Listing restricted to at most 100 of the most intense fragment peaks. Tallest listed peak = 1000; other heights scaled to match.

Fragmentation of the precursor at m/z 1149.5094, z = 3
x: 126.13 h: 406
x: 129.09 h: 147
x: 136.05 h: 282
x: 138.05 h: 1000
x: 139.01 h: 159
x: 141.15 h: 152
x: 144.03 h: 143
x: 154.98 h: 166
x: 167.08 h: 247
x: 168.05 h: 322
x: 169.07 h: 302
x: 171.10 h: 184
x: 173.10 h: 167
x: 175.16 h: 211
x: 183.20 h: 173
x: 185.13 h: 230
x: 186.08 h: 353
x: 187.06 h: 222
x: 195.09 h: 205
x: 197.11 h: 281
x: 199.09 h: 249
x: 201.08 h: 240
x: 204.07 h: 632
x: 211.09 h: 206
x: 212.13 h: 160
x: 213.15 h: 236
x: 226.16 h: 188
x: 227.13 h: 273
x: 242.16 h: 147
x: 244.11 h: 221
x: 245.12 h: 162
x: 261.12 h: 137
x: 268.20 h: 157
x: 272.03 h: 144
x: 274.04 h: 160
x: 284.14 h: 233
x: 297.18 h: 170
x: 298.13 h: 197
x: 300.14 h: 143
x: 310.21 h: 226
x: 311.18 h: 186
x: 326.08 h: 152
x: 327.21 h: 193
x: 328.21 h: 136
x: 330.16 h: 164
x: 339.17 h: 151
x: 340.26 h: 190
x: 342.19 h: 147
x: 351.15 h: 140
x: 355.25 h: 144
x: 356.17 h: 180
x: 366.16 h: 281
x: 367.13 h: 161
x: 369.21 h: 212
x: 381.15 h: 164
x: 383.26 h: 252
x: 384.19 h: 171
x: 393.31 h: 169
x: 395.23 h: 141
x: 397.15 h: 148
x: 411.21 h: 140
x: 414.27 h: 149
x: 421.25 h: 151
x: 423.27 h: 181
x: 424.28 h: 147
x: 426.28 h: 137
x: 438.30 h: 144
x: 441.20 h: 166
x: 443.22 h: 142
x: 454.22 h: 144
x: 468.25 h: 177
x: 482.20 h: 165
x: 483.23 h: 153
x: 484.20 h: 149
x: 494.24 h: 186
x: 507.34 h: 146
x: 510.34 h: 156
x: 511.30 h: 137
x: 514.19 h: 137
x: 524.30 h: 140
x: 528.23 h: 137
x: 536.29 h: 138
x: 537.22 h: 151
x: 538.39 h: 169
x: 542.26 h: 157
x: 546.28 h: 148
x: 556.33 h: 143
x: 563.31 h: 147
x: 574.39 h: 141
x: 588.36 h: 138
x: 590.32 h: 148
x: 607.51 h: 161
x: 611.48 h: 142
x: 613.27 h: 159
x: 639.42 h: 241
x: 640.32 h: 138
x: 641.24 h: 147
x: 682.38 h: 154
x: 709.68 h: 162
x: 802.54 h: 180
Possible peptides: unidentified

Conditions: Species sampled: Mus musculus. Analysis was carried out on Orbitrap Fusion Lumos. Expect fragment mass errors of up to 0.5 m/z.